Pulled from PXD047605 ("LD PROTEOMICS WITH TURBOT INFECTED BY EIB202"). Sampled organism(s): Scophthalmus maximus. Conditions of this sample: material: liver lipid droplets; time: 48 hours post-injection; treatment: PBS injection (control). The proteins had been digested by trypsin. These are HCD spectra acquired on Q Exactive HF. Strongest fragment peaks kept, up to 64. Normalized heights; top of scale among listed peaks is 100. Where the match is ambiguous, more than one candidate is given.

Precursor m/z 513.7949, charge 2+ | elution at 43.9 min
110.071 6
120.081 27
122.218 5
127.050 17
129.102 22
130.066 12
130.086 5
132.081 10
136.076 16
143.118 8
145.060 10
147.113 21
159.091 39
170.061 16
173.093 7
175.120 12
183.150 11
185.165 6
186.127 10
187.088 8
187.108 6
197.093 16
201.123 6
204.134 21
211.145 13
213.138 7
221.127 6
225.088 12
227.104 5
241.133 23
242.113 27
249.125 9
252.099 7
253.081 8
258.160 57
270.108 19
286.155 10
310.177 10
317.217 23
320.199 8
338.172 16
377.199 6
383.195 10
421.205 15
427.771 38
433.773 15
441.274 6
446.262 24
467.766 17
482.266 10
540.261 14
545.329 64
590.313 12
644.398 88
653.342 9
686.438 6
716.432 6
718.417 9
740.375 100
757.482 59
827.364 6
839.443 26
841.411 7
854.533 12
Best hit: [Carbamidomethyl]-DPLVVELGK
Probability correct: 65%
Close rivals: D[Carbamidomethyl]PLVVELGK (prob. 25%)
Neutral mass: 1025.575 Da
Assigned peaks for the leading candidate:
  644.40 y6
  545.33 y5
  757.48 y7
  427.77 y8^2+
  242.11 a2
  446.26 y4
  317.22 y3
  129.10 y1-H2O
  204.13 y2
  147.11 y1
  270.11 b2
  854.53 y8
  145.06 a1
  482.27 b4
  383.20 b3
  252.10 b2-H2O
  441.27 internal LVVE
  187.11 y2-NH3
  130.09 y1-NH3